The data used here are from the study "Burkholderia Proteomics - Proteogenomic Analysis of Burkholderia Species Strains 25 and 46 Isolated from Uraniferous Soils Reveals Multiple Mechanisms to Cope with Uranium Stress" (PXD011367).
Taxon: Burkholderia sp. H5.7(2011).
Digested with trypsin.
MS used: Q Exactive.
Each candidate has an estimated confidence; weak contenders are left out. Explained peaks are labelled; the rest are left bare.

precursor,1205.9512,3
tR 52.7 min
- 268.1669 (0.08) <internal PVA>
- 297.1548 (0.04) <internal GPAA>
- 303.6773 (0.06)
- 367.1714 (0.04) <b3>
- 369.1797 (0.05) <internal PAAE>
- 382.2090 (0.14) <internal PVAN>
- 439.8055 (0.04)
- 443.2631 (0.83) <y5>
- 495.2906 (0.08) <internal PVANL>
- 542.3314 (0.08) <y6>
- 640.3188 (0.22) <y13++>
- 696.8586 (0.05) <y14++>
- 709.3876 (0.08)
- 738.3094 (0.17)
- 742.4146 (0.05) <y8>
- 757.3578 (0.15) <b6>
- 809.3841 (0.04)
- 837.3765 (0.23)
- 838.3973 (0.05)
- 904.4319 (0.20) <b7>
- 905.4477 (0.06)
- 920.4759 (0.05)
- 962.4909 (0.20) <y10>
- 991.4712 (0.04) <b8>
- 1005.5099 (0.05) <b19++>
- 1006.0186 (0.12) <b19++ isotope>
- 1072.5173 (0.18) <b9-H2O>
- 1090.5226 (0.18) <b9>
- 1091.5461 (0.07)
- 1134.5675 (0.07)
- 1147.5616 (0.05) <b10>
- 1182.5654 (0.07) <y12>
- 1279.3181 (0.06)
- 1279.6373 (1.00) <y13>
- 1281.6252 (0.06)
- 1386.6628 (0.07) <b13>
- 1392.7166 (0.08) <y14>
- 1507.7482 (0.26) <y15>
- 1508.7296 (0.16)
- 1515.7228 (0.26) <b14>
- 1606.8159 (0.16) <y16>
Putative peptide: TQHINYFSVGPAAEPVANLVDLPGYGYAEVPGAAK
Chance of being right: 0.50
Next best: TQHINYFSVGPAAEPVANIVDLPGYGYAEVPGAAK - 0.50
Mass alone cannot separate the I and L versions.